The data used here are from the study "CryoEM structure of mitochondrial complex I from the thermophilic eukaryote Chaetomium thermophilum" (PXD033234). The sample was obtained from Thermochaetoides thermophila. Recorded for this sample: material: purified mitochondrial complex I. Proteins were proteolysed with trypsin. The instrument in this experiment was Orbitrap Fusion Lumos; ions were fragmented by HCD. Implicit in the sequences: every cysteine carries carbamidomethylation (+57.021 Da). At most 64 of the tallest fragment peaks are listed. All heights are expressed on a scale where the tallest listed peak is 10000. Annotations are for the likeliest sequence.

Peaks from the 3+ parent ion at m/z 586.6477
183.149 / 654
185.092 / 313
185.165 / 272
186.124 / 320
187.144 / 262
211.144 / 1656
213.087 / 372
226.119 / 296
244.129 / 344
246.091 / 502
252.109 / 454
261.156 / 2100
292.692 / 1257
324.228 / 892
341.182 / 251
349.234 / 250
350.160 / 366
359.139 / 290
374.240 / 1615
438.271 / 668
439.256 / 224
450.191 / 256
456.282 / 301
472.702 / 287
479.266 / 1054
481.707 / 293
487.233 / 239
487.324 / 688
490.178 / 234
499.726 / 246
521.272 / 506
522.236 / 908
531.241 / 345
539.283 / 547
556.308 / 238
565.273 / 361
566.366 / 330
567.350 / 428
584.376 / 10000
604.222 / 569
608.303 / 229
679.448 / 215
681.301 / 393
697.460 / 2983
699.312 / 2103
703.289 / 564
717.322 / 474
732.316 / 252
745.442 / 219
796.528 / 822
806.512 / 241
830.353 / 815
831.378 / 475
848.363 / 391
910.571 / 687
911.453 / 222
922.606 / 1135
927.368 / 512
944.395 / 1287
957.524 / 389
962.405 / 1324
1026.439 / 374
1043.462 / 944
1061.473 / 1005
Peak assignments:
* 261.16 = y2
* 374.24 = y3
* 487.32 = y4
* 584.38 = y5
* 292.69 = y5++
* 697.46 = y6
* 349.23 = y6++
* 796.53 = y7
* 910.57 = y8
* 717.32 = b6
* 848.36 = b7
* 962.41 = b8
* 481.71 = b8++
* 1061.47 = b9
* 531.24 = b9++
* 244.13 = y2-NH3
* 567.35 = y5-NH3
* 213.09 = b2-H2O
* 341.18 = b3-H2O
* 539.28 = b5-H2O
* 699.31 = b6-H2O
* 350.16 = b6-H2O++
* 830.35 = b7-H2O
* 944.40 = b8-H2O
* 472.70 = b8-H2O++
* 1043.46 = b9-H2O
* 522.24 = b9-H2O++
* 183.15 = int LP-CO
* 211.14 = int LP
* 246.09 = int MN
* 324.23 = int LPL
* 359.14 = int PTC
* 438.27 = int PLIN
* 487.23 = int KPTC
* 490.18 = int PTCM
* 604.22 = int PTCMN
* 703.29 = int PTCMNV
Top candidate: ETKPTCMNVLPLINK (very strong, 99%)
Modified residues: only the fixed ones | Elemental formula: C76H132N20O23S2 | Precursor error: -0.2 ppm | Explained intensity: 80% | Cleavages seen: 8 of 14 | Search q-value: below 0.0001 | Protein: Mitochondrial import receptor subunit-like protein (CTHT_0062880, G0SE88) | Protein's organism: Chaetomium thermophilum | Measured neutral mass: 1756.921 Da